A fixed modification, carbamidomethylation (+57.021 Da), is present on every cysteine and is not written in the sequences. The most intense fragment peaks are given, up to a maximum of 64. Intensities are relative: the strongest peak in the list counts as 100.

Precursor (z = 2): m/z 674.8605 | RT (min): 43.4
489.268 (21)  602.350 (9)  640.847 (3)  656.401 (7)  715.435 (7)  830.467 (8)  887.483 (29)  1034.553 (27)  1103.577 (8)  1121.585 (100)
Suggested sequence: NISFGDLLGDLGK
Confidence: 0.99
Alternative assignments: none close
PTMs: none
Precursor error: +2.2 ppm
Intensity explained: 95%
Bonds covered: 7 of 12
Residues the ladder does not order: N1-I2, G9-K13
Annotation:
y5: 489.27
y6: 602.35
y7: 715.44
y8: 830.47
y9: 887.48
y10: 1034.55
y11-H2O: 1103.58
y11: 1121.59

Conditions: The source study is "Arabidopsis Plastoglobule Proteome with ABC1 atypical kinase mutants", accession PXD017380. The sample is from Arabidopsis thaliana. The sample: strain: Col-0; time: 2.5 weeks growth; medium: soil, 16 hour photoperiod. Digestion: trypsin. Note that the instrument was Q Exactive.